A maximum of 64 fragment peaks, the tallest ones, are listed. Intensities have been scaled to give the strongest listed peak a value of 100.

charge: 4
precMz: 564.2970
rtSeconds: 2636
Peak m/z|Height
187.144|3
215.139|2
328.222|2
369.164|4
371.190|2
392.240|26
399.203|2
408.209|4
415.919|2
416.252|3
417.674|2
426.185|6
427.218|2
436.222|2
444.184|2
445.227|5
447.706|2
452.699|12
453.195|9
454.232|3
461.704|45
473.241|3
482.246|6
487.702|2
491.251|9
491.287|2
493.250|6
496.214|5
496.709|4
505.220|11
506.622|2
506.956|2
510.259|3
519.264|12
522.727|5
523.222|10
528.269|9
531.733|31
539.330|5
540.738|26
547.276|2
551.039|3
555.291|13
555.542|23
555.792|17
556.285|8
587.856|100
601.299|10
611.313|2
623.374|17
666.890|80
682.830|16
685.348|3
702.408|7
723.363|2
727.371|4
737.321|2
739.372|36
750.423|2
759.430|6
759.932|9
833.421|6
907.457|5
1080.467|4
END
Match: ESHSAPQNASAPPVVPSRGPLR (0.90)
PTMs: none | Formula: C96H156N32O31 | Monoisotopic mass: 2253.1614 Da | Precursor error: -1.1 ppm | From protein: Little elongation complex subunit 1 (Ice1, E9Q286) | Measured neutral mass: 2253.159 Da
Ion assignments: b7(2+) (369.164), y11(3+) (392.240), y12(3+) (415.919), b8-NH3(2+) (417.674), b8(2+) (426.185), b9-H2O(2+) (452.699), b9-NH3(2+) (453.195), b9(2+) (461.704), b10-H2O(2+) (496.214), b10-NH3(2+) (496.709), b10(2+) (505.220), y15(3+) (506.622), y15(3+) isotope (506.956), b11-H2O(2+) (531.733), y10(2+) (539.330), b11(2+) (540.738), y11(2+) (587.856), y12(2+) (623.374), y13(2+) (666.890), y14(2+) (702.408), b7 (737.321), y15-H2O(2+) (750.423), y15(2+) (759.430), y15(2+) isotope (759.932), b11 (1080.467)

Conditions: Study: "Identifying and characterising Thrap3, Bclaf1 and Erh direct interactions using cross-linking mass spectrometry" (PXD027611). The specimen is from Mus musculus. The sample: strain: mouse embryonic stem cells; material: nuclear extract; treatment: DSSO cross-linking; extract: anti-ARID1A immunoprecipitation, high-pH reversed-phase fractionated. Enzyme: trypsin. Fragmentation was carried out by CID, with Orbitrap Fusion Lumos as the instrument.